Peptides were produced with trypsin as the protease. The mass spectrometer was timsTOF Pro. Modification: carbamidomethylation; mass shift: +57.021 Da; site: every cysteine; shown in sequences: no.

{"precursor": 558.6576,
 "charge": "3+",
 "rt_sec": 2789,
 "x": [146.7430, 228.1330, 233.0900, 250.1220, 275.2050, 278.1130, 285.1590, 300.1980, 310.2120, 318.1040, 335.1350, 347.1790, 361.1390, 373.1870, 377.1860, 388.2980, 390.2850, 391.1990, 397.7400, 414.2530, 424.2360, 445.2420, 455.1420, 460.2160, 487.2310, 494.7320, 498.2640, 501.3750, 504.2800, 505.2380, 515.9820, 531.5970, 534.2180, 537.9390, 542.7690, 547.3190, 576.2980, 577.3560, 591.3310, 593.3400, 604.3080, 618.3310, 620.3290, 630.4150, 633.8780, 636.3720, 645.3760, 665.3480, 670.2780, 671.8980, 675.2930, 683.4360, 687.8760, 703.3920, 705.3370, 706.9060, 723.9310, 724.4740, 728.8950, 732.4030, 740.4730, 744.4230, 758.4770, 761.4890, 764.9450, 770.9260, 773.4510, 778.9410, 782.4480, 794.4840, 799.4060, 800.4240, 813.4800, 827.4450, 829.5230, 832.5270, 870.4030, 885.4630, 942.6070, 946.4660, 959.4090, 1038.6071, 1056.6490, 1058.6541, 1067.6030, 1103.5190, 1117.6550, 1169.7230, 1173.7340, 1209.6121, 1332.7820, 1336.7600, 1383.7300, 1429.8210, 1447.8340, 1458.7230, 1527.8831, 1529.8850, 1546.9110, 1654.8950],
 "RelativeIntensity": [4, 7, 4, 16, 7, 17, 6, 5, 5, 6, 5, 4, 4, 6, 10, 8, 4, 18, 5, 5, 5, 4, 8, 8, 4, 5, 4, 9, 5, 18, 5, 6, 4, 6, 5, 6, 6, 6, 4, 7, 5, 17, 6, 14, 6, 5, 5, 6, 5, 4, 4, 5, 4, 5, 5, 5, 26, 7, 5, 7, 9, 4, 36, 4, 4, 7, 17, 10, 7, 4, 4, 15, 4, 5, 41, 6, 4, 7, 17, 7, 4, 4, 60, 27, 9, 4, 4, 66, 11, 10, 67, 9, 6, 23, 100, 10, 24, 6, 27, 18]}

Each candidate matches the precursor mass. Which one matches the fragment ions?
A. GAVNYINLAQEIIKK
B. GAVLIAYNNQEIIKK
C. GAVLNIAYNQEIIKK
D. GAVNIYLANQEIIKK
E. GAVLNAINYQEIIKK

It's A: GAVNYINLAQEIIKK. Matched b and y ions stand at 16 for A, 9 for B, 9 for C, 12 for D and 9 for E.

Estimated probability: 0.99
Peak labels:
1332.7820: y11
1169.7230: y10
1056.6490: y9
829.5230: y7
758.4770: y6
723.9310: y12^2
1527.8831: b14
1429.8210: y12-NH3
505.2380: b5
391.1990: internal NYI
773.4510: y13^2
942.6070: y8
618.3310: b6
278.1130: internal NY
630.4150: y5
740.4730: y6-H2O
501.3750: y4
388.2980: y3
228.1330: b3
275.2050: y2
827.4450: b8-H2O
504.2800: internal YINL
487.2310: b5-H2O
764.9450: y13-NH3^2